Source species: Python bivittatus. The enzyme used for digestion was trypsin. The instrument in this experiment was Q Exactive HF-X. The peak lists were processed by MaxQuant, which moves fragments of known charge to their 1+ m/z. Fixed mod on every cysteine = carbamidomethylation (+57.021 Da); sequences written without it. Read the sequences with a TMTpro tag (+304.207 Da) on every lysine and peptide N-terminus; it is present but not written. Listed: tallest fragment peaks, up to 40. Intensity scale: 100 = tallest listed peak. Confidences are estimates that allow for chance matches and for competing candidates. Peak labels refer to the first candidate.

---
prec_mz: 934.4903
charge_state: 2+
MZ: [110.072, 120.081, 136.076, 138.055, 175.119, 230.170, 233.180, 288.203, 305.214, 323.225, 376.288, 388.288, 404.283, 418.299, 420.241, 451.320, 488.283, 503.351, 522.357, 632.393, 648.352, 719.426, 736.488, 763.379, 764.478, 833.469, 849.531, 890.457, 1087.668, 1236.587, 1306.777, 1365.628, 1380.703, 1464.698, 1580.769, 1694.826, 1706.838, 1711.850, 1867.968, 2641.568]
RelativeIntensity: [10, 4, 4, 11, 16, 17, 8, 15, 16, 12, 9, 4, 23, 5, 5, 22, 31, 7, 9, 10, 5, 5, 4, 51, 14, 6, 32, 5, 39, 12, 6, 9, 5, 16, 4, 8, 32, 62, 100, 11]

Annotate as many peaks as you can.
y1+ = 175.119 | y2+ = 288.203 | tag ion = 305.214 | a1+ = 376.288 | b1+ = 404.283 | y4+ = 488.283 | b2+ = 503.351 | b3+ = 632.393 | b4+ = 719.426 | y8+ = 890.457 | y11+ = 1236.587 | y12+ = 1365.628 | b10+ = 1380.703 | y13+ = 1464.698 | b12+ = 1580.769 | precursor+ = 1867.968

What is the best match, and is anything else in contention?
VVESMQSSLDAEIR
Confidence: confident, 99%

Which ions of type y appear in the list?
y1, y2, y4, y8, y11, y12 and y13.

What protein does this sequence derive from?
LOW QUALITY PROTEIN: myosin-1 (MYH1, A0A9F5MNK1), residues 1594 to 1607.

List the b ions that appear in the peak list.
b1, b2, b3, b4, b10 and b12.